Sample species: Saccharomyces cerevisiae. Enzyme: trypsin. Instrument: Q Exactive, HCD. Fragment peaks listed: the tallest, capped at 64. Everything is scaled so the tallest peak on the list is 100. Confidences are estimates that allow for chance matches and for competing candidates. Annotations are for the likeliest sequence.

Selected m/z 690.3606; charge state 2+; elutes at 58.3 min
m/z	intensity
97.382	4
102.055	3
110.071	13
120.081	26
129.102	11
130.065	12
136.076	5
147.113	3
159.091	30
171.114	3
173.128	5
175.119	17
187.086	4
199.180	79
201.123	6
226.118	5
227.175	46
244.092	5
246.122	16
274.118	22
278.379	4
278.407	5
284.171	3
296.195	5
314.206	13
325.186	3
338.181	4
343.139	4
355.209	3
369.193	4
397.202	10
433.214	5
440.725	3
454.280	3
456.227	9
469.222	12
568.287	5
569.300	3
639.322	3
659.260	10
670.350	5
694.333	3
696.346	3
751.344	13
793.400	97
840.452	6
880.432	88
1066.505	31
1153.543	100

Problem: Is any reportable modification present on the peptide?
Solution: No, nothing to report.

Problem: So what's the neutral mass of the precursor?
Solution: 1378.707 Da [(m/z − 1.00728) × 2].

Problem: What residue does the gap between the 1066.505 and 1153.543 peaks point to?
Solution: Peak-to-peak difference 87.038; matches serine (S), residue mass 87.032.

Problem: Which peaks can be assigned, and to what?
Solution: 175.12 (y1 +R), 338.18 (y2 +Y), 469.22 (y3 +M), 568.29 (y4 +V), 696.35 (y5 +Q), 793.40 (y6 +P), 397.20 (y6++), 880.43 (y7 +S), 440.73 (y7++), 1066.51 (y8 +W), 1153.54 (y9 +S), 227.18 (b2 +LL), 314.21 (b3 +S), 296.20 (b3-H2O), 569.30 (b5-H2O), 199.18 (a2), 173.13 (int LS-CO), 201.12 (int LS), 226.12 (int PQ), 246.12 (int SW-CO), 274.12 (int SW), 325.19 (int PQV), 456.23 (int PQVM), 136.08 (imm. Y), 159.09 (imm. W)

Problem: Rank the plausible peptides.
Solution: LLSWSPQVMYR
Conf.: 0.99
Not ruled out: none

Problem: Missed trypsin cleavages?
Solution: No missed cleavages.